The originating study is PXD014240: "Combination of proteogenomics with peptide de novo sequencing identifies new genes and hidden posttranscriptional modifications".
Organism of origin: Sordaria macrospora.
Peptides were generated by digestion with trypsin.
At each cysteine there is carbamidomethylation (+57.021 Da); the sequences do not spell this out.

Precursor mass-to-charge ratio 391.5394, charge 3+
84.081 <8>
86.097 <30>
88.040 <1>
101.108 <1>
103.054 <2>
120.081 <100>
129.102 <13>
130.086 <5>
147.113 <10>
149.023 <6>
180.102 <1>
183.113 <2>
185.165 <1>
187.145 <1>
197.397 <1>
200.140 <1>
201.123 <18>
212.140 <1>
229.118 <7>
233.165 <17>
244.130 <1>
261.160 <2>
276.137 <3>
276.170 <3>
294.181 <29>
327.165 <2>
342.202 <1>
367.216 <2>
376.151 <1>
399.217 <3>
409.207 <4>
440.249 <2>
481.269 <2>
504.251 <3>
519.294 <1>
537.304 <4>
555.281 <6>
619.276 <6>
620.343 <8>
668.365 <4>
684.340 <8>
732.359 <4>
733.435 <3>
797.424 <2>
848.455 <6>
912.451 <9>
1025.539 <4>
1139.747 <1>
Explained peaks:
- 84.081: immonium K-NH3
- 86.097: immonium L/I
- 88.040: immonium D
- 101.108: immonium K
- 120.081: immonium F
- 129.102: y1-H2O
- 130.086: y1-NH3
- 147.113: y1
- 201.123: int LD-CO
- 229.118: int LD
- 233.165: a2
- 244.130: int KD
- 261.160: b2
- 276.137: int M(ox)K
- 276.170: y2-H2O
- 294.181: y2
- 342.202: int LDI
- 367.216: y6-CH4SO++
- 399.217: y6++
- 409.207: y3
- 504.251: int DIM(ox)K
- 519.294: y4-H2O
- 537.304: y4
- 620.343: y5-CH4SO
- 684.340: y5
- 797.424: y6
- 848.455: y7-CH4SO
- 912.451: y7
- 1025.539: y8
Proposed sequence: FLDIM(ox)KDFK, 99%
Calculated monoisotopic mass: 1171.5947 Da | Precursor mass error: +1.4 ppm | Intensity explained: 86% | Cleavages seen: 8 of 8 | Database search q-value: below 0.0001 | From protein: Histone deacetylase interacting domain-containing protein (SMACR_05784, A0A8S8ZG17) | Position in protein: 250-258 | Organism: Sordaria macrospora